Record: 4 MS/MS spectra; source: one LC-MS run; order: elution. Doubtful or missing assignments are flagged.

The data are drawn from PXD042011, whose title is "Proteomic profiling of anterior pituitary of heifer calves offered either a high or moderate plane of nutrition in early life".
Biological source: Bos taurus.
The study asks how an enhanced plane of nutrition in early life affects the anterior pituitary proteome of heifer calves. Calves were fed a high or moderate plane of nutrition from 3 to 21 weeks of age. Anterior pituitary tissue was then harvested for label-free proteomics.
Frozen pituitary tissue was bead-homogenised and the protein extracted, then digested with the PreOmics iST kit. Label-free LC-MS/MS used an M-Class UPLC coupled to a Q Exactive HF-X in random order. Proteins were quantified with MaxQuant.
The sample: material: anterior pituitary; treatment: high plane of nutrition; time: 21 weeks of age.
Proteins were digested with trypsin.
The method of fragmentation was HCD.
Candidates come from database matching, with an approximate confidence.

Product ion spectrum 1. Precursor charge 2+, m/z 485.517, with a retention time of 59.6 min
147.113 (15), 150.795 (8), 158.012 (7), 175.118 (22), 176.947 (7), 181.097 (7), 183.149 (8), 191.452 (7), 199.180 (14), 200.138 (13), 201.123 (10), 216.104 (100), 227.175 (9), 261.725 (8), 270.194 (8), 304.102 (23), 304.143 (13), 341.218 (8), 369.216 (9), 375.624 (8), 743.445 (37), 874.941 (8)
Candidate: no reliable match

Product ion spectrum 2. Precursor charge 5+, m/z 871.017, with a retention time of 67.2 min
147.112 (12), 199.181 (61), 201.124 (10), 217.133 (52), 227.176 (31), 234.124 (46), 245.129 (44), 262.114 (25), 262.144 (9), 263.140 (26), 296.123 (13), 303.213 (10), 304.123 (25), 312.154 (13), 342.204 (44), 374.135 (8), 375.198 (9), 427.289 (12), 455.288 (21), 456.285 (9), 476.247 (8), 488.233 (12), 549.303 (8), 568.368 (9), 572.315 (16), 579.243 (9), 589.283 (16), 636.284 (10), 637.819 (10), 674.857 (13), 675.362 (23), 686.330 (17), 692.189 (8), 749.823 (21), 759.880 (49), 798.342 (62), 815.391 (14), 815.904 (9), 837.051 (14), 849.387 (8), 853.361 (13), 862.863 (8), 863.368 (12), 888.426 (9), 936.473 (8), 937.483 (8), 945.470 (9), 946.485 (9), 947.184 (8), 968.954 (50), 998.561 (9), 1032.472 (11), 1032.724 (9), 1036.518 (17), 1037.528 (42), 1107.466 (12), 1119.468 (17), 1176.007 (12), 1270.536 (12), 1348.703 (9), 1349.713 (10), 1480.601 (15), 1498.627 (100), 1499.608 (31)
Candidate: no peptide assigned

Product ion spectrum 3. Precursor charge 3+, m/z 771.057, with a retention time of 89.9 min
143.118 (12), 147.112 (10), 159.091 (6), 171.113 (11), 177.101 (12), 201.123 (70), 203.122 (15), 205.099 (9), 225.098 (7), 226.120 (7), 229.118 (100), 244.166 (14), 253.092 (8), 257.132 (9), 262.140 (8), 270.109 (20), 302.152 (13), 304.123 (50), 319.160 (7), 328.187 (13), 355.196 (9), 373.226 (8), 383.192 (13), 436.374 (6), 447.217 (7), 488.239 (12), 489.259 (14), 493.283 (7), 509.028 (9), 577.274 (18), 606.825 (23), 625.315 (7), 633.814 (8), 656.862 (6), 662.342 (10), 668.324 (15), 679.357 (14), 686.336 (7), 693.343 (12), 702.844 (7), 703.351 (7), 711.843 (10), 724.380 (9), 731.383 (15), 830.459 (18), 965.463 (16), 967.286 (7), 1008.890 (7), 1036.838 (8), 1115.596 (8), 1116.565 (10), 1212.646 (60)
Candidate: unassigned

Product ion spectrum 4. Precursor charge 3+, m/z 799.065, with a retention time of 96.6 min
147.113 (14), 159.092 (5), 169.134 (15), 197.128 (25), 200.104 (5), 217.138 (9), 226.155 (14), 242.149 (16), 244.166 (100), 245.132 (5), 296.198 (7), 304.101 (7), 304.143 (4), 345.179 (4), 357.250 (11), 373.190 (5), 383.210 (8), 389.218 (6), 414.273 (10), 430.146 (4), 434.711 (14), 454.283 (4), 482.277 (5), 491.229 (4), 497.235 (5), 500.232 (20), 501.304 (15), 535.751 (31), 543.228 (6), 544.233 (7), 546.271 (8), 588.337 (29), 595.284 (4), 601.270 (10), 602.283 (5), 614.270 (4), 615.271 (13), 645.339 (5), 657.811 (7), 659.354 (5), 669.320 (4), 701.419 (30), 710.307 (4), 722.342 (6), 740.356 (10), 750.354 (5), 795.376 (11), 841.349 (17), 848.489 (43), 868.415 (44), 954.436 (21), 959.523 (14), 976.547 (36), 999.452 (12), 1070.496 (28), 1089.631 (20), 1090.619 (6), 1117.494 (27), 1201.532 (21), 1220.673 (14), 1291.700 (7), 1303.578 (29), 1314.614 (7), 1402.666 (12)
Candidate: not identified
Some peaks fit a peptide that may have been co-isolated: VPVWYIMDEFGSR, charge 2, m/z 799.89; its peaks: b2 197.128, b3 296.198, b4 482.277, y5 595.284, b5 645.339, y6 710.307, y7 841.349, y8 954.436, y9 1117.494, y10 1303.578